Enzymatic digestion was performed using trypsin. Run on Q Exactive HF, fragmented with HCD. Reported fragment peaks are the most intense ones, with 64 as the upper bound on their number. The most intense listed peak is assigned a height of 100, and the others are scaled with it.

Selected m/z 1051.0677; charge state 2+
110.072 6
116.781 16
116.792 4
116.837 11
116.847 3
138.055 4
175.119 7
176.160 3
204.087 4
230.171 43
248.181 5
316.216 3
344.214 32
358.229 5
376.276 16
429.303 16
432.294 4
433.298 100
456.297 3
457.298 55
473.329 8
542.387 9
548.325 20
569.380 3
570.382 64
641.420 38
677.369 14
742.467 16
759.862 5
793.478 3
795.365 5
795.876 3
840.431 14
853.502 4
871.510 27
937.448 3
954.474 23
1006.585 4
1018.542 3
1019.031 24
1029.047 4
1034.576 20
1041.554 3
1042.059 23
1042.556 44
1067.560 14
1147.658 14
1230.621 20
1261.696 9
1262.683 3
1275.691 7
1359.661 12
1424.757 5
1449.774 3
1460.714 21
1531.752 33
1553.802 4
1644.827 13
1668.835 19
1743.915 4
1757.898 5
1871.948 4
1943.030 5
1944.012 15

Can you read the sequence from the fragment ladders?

The precursor ion (m/z 1051.0677, charge 2+) has a neutral mass of 2100.121 Da.

y series from the C-terminal end, starting value H2O + H+ (19.018):
y1 376.276: +357.258 = K(+229.16)
y2 433.298: +57.022 = G
y3 548.325: +115.027 = D
y4 677.369: +129.044 = E
y5 840.431: +163.062 = Y
y6 954.474: +114.043 = N
y7 1067.560: +113.086 = L/I
y8 1230.621: +163.061 = Y
y9 1359.661: +129.040 = E
y10 1460.714: +101.053 = T
y11 1531.752: +71.038 = A
y12 1644.827: +113.075 = L/I
From the last y ion up to MH+: 456.30 = a gap that may be A + R, or L/I + N, or Q + V, after taking off the terminal +229.16 (this step gives no order)

With a proton (1.007) as the starting point, the b ladder from the N-terminus reads:
b1 344.214: +343.207 = N with the terminal +229.16
b2 457.298: +113.084 = L/I
b3 570.382: +113.084 = L/I
b4 641.420: +71.038 = A
b5 742.467: +101.047 = T
b6 871.510: +129.043 = E
b7 1034.576: +163.066 = Y
b8 1147.658: +113.082 = L/I
b9 1261.696: +114.038 = N
b10 1424.757: +163.061 = Y
b11 1553.802: +129.045 = E
b12 1668.835: +115.033 = D
Spacing between the final b ion and MH+ minus water: 414.28 = a gap that may be G + K(+229.16) (this step gives no order)

With a calculated mass of 2100.114 Da, (tmt)-NLIATEYLNYEDGK(tmt) is the matched peptide. The steps do not tell L from I, so the letters chosen there are not shown by the ladders.

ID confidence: 99%
Marked peaks:
- cleaved tag, 230.171
- a1, 316.216
- b1, 344.214
- y1, 376.276
- a2, 429.303
- y2, 433.298
- b2, 457.298
- a3, 542.387
- y3, 548.325
- b3, 570.382
- b4, 641.420
- y4, 677.369
- b5, 742.467
- y5, 840.431
- b6-18, 853.502
- b6, 871.510
- y6-17, 937.448
- y6, 954.474
- a7, 1006.585
- b7, 1034.576
- p-18(2+), 1042.059
- p-17(2+), 1042.556
- y7, 1067.560
- b8, 1147.658
- y8, 1230.621
- b9, 1261.696
- y9, 1359.661
- b10, 1424.757
- y10, 1460.714
- y11, 1531.752
- b11, 1553.802
- y12, 1644.827
- b12, 1668.835